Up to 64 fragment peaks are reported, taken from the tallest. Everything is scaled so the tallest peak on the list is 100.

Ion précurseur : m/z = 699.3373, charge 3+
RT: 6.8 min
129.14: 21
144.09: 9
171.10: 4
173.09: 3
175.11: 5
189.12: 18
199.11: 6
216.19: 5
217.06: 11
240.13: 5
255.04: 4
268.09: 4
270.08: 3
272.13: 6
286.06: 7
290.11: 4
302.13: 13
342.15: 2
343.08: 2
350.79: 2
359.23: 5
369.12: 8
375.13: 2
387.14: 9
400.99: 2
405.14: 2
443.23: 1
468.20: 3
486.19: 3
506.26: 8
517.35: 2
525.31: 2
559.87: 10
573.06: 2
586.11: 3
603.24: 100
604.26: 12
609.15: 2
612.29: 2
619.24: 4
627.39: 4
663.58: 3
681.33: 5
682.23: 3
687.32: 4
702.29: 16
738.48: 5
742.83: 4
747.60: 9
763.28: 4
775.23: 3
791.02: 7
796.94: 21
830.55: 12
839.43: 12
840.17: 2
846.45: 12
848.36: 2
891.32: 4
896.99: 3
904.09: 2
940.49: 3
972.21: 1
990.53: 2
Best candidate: DTSTVSKEEC[+57.0215]EKVPFSPR - firm
Mods: carbamidomethylation on C10; Calculated mass: 2094.9892 Da; Intensity explained: 62%; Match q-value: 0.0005
Fragment ions:
175.11	y1
189.12	a2
199.11	b2-H2O
217.06	b2
272.13	y2
286.06	b3-H2O
302.13	y5++
342.15	y3-NH3
359.23	y3
387.14	b4-H2O
405.14	b4
486.19	b5-H2O
506.26	y4
603.24	y5
604.26	y5 isotope
702.29	y6 or b7-NH3
747.60	b13++
796.94	y13++
830.55	y7
846.45	y14++
848.36	b8
896.99	y15++
940.49	y16++

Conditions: Cell line lysates digested to peptides, analysed on an Orbitrap Fusion Lumos; includes stable isotope labelled and PRM assays; these runs are reprocessed search results. Peptides were generated by digestion with trypsin. Instrument used: Orbitrap Fusion Lumos. The fragment scans are low resolution (about ±0.5 m/z).